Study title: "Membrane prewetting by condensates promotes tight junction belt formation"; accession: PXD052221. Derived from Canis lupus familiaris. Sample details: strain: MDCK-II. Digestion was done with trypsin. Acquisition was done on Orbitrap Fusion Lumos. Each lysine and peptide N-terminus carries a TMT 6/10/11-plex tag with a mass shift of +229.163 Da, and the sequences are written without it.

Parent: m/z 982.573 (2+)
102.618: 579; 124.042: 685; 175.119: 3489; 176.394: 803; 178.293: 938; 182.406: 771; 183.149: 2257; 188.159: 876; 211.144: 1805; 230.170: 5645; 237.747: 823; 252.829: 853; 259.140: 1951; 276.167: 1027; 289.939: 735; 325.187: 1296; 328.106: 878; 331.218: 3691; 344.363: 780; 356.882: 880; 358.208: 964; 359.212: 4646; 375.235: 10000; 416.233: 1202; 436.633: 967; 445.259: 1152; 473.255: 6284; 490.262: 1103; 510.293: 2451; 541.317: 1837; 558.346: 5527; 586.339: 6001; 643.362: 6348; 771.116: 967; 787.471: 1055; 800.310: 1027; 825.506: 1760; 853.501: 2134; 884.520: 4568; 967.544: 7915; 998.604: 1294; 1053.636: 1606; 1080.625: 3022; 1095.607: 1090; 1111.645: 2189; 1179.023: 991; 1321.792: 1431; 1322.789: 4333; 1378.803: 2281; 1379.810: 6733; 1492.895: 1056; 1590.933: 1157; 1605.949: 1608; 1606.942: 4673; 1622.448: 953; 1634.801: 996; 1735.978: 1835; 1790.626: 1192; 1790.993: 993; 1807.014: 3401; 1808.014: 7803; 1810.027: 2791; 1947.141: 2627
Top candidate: not identified